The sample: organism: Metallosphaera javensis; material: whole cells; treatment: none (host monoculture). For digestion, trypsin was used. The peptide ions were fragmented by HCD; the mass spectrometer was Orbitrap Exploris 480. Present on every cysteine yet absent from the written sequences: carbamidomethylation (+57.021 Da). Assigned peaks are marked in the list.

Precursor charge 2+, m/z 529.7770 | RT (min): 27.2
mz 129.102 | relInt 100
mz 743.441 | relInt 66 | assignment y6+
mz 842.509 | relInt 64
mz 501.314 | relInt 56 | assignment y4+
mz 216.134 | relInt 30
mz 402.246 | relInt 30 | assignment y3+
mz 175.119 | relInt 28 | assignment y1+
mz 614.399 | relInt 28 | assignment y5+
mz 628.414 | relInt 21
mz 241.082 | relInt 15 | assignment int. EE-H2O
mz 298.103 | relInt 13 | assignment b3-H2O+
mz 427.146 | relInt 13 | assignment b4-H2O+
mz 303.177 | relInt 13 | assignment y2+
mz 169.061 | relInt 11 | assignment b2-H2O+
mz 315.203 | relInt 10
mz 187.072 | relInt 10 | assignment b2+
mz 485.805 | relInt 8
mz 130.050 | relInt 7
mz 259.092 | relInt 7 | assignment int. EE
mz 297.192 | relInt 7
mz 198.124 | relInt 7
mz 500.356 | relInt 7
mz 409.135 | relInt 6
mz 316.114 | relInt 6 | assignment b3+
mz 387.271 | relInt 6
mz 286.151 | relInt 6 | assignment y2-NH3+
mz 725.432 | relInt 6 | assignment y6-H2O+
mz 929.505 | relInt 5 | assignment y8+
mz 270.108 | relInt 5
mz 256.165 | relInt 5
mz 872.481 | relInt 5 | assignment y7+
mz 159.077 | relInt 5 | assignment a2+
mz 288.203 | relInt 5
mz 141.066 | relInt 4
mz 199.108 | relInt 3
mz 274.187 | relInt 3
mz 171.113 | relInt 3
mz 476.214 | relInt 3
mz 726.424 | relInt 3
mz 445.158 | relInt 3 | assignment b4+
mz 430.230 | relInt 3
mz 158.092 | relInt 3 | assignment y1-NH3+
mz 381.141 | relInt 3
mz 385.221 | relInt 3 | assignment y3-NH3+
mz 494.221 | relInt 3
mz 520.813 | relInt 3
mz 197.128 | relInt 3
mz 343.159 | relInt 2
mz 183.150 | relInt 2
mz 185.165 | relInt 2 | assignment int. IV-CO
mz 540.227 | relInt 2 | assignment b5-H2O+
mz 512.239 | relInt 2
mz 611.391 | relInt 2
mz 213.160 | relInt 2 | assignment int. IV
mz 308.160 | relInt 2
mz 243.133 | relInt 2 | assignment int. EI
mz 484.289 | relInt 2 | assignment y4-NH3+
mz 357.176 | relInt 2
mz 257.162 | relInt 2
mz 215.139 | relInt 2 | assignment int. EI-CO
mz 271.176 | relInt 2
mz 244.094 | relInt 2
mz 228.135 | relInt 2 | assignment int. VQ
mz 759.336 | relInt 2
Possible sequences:
  EGEEIVVQR	60%
  EGEEVIVQR	15%
Two adjacent residues could be the other way round.
Neutral mass: 1057.539 Da
Likely also present: SKVDQIVIR, 2+, precursor 529.32. Ions: 216.134 [b2+]; 288.203 [y2+]; 315.203 [b3+]; 387.271 [y3+]; 430.230 [b4+]; 500.356 [y4+]; 628.414 [y5+]; 842.509 [y7+]